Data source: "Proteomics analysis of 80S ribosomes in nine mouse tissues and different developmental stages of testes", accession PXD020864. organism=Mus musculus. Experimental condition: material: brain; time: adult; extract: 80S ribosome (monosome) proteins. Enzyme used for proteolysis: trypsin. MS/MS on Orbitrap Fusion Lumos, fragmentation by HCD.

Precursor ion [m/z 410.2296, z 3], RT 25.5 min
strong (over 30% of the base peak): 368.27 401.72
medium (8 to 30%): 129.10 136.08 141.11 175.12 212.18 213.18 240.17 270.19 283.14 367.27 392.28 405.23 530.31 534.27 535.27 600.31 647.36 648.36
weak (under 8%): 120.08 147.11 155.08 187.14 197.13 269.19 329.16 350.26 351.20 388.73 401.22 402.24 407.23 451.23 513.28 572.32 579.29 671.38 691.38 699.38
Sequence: GRDLTGVQNLR - very high
Formula: C50H89N19O17 | Calculated mass: 1227.6684 Da | Source protein: Spectrin alpha chain, non-erythrocytic 1 (Sptan1, P16546) | Residues: 1793-1803 | Observed mass: 1227.667 Da
Annotated peaks:
m/z 175.12: y(1) +R
m/z 402.24: y(3) +NL
m/z 530.31: y(4) +Q
m/z 329.16: b(3) +GRD
m/z 600.31: b(6) +LTG
m/z 699.38: b(7) +V
m/z 513.28: y(4)-NH3
m/z 572.32: a(6)
m/z 671.38: a(7)